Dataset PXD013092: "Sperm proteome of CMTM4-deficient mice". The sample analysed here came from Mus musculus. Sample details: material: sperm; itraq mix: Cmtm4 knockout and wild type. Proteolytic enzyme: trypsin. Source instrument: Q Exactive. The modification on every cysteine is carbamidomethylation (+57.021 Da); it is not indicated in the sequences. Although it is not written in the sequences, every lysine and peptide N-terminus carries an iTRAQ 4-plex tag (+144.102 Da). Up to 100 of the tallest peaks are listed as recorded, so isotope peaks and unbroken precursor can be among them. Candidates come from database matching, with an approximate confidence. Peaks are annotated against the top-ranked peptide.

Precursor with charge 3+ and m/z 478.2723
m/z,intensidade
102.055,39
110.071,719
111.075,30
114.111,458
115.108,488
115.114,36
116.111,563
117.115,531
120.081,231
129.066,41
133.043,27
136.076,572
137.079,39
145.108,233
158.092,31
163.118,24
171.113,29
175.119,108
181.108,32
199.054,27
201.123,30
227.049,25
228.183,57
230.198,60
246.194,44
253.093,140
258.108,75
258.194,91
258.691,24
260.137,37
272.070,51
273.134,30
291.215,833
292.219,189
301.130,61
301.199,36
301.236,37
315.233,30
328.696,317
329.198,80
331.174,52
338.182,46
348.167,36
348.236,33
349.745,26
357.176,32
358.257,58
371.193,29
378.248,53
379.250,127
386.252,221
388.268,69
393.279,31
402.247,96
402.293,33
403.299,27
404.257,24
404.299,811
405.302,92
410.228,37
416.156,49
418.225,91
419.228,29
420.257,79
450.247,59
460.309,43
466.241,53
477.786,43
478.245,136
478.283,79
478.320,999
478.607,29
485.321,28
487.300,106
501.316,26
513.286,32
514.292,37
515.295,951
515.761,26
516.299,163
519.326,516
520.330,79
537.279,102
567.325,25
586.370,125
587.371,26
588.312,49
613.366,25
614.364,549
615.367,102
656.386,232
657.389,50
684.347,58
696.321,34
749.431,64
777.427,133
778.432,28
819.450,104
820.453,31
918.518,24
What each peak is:
291.215 → y1 +K
404.299 → y2 +L
519.326 → y3 +N[Deamidated]
656.386 → y4 +H
328.696 → y4(2+)
819.450 → y5 +Y
410.228 → y5(2+)
918.518 → y6 +V
588.312 → y9(2+) +GAE
258.194 → b1 +I
386.252 → b3 +GA
515.295 → b4 +E
614.364 → b5 +V
777.427 → b6 +Y
501.316 → y3-H2O
230.198 → a1
358.257 → a3
487.300 → a4
586.370 → a5
749.431 → a6
129.066 → internal-GA
253.093 → internal-HN[Deamidated]
258.108 → internal-GAE
273.134 → internal-YH-CO
301.130 → internal-YH
357.176 → internal-GAEV
416.156 → internal-YHN[Deamidated]
102.055 → E immonium
110.071 → H immonium
136.076 → Y immonium
145.108 → whole tag
114.111 → reporter
115.108 → reporter
115.114 → reporter
116.111 → reporter
117.115 → reporter
111.075 → H immonium 13C
137.079 → Y immonium 13C
292.219 → y1 13C
329.198 → y4(2+) 13C
405.302 → y2 13C
516.299 → b4 13C
520.330 → y3 13C
587.371 → a5 13C
615.367 → b5 13C
657.389 → y4 13C
778.432 → b6 13C
820.453 → y5 13C
Possible sequences:
1. IGAEVYHN[Deamidated]LK | 99%
PTMs: deamidation on N8; Calculated mass: 1431.7965 Da; Cleavages seen: 8 of 9; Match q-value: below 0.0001; Precursor neutral mass: 1431.795 Da; Order not fixed by the main ion series: G2-A3